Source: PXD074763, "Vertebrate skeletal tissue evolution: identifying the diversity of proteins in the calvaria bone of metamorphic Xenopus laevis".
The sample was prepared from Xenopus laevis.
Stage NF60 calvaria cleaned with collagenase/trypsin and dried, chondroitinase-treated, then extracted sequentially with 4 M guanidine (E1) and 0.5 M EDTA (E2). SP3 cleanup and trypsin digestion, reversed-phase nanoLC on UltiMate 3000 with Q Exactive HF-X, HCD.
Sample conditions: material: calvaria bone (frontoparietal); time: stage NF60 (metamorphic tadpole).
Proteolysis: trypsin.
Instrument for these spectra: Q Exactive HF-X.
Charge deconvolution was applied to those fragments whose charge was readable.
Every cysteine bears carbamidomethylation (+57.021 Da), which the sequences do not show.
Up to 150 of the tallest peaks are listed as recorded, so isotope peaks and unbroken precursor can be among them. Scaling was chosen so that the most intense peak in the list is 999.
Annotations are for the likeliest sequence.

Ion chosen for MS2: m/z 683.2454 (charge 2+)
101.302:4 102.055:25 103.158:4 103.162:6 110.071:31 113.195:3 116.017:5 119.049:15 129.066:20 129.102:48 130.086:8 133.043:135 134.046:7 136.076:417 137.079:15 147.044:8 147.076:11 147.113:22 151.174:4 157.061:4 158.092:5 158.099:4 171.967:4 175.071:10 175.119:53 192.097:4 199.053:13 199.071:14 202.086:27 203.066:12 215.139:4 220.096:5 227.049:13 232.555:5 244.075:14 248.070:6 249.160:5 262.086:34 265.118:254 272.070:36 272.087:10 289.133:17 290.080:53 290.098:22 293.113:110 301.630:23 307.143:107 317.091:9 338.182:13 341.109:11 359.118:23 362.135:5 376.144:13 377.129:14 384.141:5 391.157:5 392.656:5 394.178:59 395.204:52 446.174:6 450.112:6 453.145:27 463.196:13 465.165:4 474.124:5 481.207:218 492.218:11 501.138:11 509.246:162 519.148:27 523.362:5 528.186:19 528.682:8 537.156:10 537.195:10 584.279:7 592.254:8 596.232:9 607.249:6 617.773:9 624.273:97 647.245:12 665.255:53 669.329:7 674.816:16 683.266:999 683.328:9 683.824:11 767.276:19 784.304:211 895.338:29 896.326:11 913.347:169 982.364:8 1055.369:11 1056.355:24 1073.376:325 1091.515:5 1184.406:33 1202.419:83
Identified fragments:
  175.119 y(1) +R
  338.182 y(2) +Y
  395.204 y(3) +G
  509.246 y(4) +N
  624.273 y(5) +D
  784.304 y(6) +C
  392.656 y(6) 2+
  913.347 y(7) +E
  1073.376 y(8) +C
  537.195 y(8) 2+
  1202.419 y(9) +E
  293.113 b(2) +YE
  453.145 b(3) +C
  158.092 y(1)-NH3
  492.218 y(4)-NH3
  607.249 y(5)-NH3
  767.276 y(6)-NH3
  384.141 y(6)-NH3 2+
  895.338 y(7)-H2O
  896.326 y(7)-NH3
  1055.369 y(8)-H2O
  1056.355 y(8)-NH3
  528.186 y(8)-H2O 2+
  1184.406 y(9)-H2O
  265.118 a(2)
  262.086 int(EC-CO)
  272.070 int(EC-H2O)
  290.080 int(EC)
  450.112 int(CEC)
  519.148 int(ECDN)
  102.055 imm(E)
  133.043 imm(C(cam))
  136.076 imm(Y)
  134.046 imm(C(cam)) 13C
  137.079 imm(Y) 13C
What it could be:
- YECECDNGYR | 0.99
Chemical formula: C54H76N16O22S2 | Mass error: +0.1 ppm | Explained intensity: 55% | Bond coverage: 9 of 9 | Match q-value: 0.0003 | Precursor neutral mass: 1364.476 Da | Residues whose order the peaks leave open: none